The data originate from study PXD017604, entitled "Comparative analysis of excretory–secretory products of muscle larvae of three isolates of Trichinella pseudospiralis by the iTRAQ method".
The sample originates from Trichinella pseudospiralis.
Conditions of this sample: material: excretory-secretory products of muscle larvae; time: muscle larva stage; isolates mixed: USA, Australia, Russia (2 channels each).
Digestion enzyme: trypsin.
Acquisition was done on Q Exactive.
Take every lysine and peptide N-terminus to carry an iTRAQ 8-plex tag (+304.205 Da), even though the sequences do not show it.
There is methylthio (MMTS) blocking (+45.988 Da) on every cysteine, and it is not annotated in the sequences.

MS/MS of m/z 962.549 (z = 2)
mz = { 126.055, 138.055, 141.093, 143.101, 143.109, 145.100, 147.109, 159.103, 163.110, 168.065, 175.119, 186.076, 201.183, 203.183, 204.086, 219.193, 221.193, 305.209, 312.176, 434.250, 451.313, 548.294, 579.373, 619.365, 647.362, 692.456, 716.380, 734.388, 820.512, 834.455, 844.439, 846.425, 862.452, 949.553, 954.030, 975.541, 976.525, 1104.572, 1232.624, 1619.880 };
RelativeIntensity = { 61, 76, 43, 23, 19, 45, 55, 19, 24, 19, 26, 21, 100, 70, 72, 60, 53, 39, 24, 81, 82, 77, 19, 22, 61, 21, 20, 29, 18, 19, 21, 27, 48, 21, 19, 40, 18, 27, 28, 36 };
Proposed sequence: ENVSQIEQLQK
Conf.: high, 99%
Other possibilities: none found
Chemical formula: C69[13C]14H142N22[15N]2O27
Monoisotopic mass: 1923.0887 Da
Share of listed intensity explained: 44%
Backbone bonds with an ion: 10 of 10
Order taken from the database: none
Annotated peaks: 451.31 (y1), 579.37 (y2), 692.46 (y3), 820.51 (y4), 949.55 (y5), 434.25 (b1), 548.29 (b2), 647.36 (b3), 734.39 (b4), 862.45 (b5), 975.54 (b6), 1104.57 (b7), 1232.62 (b8), 716.38 (b4-H2O), 844.44 (b5-H2O), 619.37 (a3), 834.46 (a5), 954.03 (parent-NH3++), 305.21 (intact tag)